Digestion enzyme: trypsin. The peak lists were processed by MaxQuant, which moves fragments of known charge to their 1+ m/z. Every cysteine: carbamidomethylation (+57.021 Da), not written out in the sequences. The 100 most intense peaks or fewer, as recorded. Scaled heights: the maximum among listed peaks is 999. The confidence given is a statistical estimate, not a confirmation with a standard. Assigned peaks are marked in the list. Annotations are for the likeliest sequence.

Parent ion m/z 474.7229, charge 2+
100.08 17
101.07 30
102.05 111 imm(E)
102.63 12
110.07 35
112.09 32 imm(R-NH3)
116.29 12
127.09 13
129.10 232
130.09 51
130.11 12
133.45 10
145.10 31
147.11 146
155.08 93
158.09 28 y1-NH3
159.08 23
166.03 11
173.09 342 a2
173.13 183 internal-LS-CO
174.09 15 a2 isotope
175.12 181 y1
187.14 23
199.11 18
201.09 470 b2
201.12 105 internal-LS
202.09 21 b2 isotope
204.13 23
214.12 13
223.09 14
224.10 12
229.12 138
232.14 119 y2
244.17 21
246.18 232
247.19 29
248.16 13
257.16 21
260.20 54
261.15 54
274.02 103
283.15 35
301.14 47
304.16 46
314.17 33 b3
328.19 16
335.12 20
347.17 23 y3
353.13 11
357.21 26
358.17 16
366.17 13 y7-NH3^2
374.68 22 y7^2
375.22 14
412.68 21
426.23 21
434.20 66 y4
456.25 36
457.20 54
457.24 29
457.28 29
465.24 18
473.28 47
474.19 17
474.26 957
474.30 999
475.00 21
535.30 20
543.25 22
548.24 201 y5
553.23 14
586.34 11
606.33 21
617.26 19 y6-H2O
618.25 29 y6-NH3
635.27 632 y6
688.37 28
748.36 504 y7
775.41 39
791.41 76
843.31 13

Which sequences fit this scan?
AELSNSDGR, 99%

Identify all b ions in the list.
b2 and b3.

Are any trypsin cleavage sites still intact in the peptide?
It has none.

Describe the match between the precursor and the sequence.
Using the theoretical m/z of 474.7227, one obtains an error of +0.4 ppm.

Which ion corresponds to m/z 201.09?
The ion b2 gives the peak at m/z 201.09; it corresponds to the first 2 residues (AE), charge 1+.